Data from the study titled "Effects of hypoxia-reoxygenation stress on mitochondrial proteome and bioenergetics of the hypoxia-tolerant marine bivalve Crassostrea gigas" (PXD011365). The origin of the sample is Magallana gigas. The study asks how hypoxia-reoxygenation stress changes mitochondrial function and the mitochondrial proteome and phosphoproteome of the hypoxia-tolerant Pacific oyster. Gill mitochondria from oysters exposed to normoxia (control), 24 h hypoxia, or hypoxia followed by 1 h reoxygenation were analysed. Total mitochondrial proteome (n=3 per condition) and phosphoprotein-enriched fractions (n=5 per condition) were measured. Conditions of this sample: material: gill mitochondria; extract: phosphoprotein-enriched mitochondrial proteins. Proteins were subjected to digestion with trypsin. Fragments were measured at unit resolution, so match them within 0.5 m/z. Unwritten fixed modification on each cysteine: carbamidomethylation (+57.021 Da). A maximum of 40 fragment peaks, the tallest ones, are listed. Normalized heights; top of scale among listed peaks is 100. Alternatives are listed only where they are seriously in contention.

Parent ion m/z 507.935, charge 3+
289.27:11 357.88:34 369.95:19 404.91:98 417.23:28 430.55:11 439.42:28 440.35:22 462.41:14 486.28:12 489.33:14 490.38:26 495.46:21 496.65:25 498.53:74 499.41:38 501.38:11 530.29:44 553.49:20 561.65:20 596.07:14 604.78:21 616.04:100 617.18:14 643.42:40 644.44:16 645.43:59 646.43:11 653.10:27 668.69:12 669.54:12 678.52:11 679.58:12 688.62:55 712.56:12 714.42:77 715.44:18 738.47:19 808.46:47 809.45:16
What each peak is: 404.91 [y7(2+)]; 714.42 [b7]; 645.43 [y6]; 688.62 [b13(2+)]; 808.46 [y7]; 530.29 [b5 or y5]; 643.42 [b6]; 357.88 [b7(2+)]; 439.42 [b8(2+)]; 417.23 [y4]; 653.10 [b12(2+) or y12-18(2+)]; 496.65 [b9(2+) or y9(2+)]; 553.49 [b10(2+)]; 715.44 [b7 M+1]; 644.44 [b6 M+1]; 809.45 [y7 M+1]; 646.43 [y6 M+1]; 289.27 [y3]
Match: KAQSDLAYDLQAAK (confidence 99%)
Modified residues: none
Bond coverage: 6 of 13
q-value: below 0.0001